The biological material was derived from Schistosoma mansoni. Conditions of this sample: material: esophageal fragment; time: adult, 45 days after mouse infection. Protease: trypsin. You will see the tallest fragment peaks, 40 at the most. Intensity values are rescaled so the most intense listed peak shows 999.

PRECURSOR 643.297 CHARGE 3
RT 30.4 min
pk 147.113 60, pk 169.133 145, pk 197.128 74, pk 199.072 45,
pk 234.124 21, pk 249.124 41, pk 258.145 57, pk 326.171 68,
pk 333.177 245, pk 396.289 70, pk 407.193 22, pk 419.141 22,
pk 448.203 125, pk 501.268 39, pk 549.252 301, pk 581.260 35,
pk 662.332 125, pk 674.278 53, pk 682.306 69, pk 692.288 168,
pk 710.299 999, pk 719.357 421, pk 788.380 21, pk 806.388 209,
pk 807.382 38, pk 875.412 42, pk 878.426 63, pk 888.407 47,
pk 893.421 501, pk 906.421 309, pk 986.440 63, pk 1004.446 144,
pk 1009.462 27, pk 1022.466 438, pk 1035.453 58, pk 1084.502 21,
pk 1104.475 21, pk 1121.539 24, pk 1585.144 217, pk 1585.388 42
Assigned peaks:
m/z 147.113: y_1 +K
m/z 333.177: y_3 +GE
m/z 448.203: y_4 +D
m/z 549.252: y_5 +T
m/z 662.332: y_6 +L
m/z 719.357: y_7 +G
m/z 806.388: y_8 +S
m/z 893.421: y_9 +S
m/z 1022.466: y_10 +E
m/z 1121.539: y_11 +V
m/z 407.193: b_3 +KYD
m/z 581.260: b_5 +SS
m/z 710.299: b_6 +E
m/z 906.421: b_8 +PV
m/z 258.145: y_2-H2O
m/z 788.380: y_8-H2O
m/z 875.412: y_9-H2O
m/z 1004.446: y_10-H2O
m/z 692.288: b_6-H2O
m/z 888.407: b_8-H2O
m/z 1104.475: b_10-H2O
m/z 682.306: a_6
m/z 878.426: a_8
m/z 169.133: internal PV-CO
m/z 197.128: internal PV
m/z 326.171: internal EPV
m/z 419.141: internal DSSE
Candidate: KYDSSEPVESSGLTDGEK, 99%
Modified residues: none | Calculated monoisotopic mass: 1926.8694 Da | Matched intensity: 87% | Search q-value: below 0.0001 | Precursor neutral mass: 1926.869 Da | Residues the ladder does not order: K1-D3, G16-E17